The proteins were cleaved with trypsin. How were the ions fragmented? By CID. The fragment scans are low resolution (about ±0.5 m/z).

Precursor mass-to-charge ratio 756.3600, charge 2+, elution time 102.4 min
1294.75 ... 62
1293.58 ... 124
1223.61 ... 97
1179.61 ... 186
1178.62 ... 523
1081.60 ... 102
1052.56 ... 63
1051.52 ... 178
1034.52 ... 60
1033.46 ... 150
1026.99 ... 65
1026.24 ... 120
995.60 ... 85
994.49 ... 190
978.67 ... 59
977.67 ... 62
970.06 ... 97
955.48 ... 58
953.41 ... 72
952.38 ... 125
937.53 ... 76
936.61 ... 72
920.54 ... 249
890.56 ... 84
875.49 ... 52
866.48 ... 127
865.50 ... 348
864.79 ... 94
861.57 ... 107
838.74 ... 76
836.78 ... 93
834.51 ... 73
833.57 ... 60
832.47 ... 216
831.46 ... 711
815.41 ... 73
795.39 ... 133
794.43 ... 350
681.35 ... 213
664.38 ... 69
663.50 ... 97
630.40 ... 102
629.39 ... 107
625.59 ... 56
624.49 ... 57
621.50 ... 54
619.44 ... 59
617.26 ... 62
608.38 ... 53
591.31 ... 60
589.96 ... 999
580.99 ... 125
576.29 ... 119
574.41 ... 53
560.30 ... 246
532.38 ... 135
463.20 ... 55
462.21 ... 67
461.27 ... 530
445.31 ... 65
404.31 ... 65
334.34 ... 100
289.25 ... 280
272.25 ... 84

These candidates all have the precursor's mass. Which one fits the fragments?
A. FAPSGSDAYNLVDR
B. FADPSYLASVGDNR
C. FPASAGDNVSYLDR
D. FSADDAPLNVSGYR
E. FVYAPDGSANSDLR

(B)

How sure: firm
What each peak is:
y2-NH3 272.25
y2 289.25
b3 334.34
y3 404.31
y4 461.27
y4 M+1 462.21
y10-H2O(2+) 532.38
y5 560.30
y11-H2O(2+) 580.99
y11(2+) 589.96
y6-H2O 629.39
b6 681.35
b7 794.43
b7 M+1 795.39
y8 831.46
y8 M+1 832.47
b8 865.50
b8 M+1 866.48
b9 952.38
b9 M+1 953.41
y9 994.49
y9 M+1 995.60
b10-H2O 1033.46
b10 1051.52
b10 M+1 1052.56
y10 1081.60
y11 1178.62
y11 M+1 1179.61
b12 1223.61
y12 1293.58
y12 M+1 1294.75